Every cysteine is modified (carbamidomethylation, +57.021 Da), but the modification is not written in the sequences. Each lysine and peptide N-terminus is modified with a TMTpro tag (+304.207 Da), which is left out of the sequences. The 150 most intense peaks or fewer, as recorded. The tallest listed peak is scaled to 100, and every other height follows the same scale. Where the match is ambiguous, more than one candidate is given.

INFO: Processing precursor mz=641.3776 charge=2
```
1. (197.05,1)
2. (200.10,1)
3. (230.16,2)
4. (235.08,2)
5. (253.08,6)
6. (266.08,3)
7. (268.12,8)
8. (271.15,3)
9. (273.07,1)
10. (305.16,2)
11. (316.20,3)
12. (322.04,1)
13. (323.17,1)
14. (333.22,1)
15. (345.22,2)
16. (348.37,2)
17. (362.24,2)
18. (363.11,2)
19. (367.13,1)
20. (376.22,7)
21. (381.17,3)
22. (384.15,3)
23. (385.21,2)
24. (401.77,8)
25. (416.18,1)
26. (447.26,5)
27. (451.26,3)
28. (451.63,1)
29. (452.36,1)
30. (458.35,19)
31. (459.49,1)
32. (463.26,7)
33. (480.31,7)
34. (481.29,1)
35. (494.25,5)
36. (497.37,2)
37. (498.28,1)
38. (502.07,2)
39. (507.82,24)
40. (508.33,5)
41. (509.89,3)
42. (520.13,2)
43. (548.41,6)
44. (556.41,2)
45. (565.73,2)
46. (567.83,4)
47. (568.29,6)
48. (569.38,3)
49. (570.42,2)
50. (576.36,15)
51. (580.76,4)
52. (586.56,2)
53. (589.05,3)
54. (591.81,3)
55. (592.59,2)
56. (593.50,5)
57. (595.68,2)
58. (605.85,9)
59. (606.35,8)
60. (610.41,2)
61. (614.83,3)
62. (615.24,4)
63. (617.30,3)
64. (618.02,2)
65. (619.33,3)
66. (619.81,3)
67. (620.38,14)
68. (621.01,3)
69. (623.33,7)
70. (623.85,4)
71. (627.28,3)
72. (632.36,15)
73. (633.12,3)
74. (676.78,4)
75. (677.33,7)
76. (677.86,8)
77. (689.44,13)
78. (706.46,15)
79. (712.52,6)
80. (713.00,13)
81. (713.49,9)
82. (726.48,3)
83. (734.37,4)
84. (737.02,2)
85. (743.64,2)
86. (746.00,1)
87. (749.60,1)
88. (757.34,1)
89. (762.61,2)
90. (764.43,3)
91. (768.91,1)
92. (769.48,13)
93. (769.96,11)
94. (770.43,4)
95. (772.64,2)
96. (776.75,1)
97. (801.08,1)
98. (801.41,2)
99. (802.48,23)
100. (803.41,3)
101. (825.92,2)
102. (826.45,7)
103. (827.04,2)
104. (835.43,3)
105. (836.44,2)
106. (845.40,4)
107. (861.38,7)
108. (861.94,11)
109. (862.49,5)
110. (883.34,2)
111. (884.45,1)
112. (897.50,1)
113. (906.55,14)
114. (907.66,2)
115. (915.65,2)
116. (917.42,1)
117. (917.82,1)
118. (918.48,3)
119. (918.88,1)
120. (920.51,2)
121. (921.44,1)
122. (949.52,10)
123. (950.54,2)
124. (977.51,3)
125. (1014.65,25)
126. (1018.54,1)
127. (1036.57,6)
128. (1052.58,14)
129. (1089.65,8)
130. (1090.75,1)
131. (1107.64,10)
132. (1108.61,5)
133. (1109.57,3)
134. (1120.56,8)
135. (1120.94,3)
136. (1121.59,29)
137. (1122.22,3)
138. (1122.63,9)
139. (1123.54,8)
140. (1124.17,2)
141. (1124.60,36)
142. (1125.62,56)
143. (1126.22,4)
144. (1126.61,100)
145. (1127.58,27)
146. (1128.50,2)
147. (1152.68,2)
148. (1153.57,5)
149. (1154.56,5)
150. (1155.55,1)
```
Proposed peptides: {"AAELIFSAR": 0.99}
Calculated mass: 1280.7413 Da; Precursor error: -0.5 ppm; Bonds covered: 8 of 8; From protein: enoyl-CoA hydratase (KY5_5065, A0A291QF48); Residues the ladder does not order: none
Peaks accounted for: 316.20 is y3-17 | 376.22 is b1 | 447.26 is b2 | 463.26 is y4-17 | 480.31 is y4 | 481.29 is y4 M+1 | 548.41 is a3 | 576.36 is b3 | 632.36 is precursor-18^2 | 689.44 is b4 | 706.46 is y6 | 802.48 is b5 | 803.41 is b5 M+1 | 835.43 is y7 | 836.44 is y7 M+1 | 906.55 is y8 | 907.66 is y8 M+1 | 949.52 is b6 | 950.54 is b6 M+1 | 1036.57 is b7 | 1089.65 is b8-18 | 1090.75 is b8-18 M+1 | 1107.64 is b8 | 1108.61 is b8 M+1

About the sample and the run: The biological material was derived from Streptomyces formicae. Sample details: material: whole-cell biomass; medium: SFM agar; time: 5 days growth. The peptides come from proteins digested with trypsin. Tandem mass spectra were obtained on Orbitrap Eclipse by means of CID fragmentation. Fragments were measured at unit resolution, so match them within 0.5 m/z.